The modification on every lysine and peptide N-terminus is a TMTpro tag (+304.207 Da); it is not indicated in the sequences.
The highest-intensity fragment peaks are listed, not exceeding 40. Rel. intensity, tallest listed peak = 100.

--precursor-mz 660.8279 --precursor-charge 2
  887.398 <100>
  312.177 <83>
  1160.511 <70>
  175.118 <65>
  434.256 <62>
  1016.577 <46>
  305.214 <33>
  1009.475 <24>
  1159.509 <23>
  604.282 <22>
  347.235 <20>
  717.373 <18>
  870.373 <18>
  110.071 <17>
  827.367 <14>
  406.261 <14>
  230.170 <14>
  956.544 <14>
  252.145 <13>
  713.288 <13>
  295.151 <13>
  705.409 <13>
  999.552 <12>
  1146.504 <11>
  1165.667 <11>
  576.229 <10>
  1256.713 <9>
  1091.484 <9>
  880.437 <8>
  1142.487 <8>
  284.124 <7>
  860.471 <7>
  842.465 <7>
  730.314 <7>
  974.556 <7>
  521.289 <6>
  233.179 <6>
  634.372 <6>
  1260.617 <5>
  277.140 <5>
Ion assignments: 110.07 = immonium H; 175.12 = y1; 284.12 = int. PGE; 295.15 = y2-NH3; 305.21 = cleaved tag; 312.18 = y2; 406.26 = a1; 434.26 = b1; 576.23 = int. PGEYE; 604.28 = y4; 713.29 = int. PGEYEH; 717.37 = b4; 870.37 = y7-NH3; 880.44 = b5; 887.40 = y7; 1009.48 = b6
Leading candidate: EPGEYEHR
Confidence: secure, 99%
Modified residues: only the fixed ones; Formula: C51[13C]7H86N14[15N]2O19; Precursor mass error: -1.4 ppm; Explained intensity: 60%

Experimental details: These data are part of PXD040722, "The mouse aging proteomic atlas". The sample is from Mus musculus. Protein digestion was performed with trypsin. Note that the instrument was Orbitrap Fusion Lumos.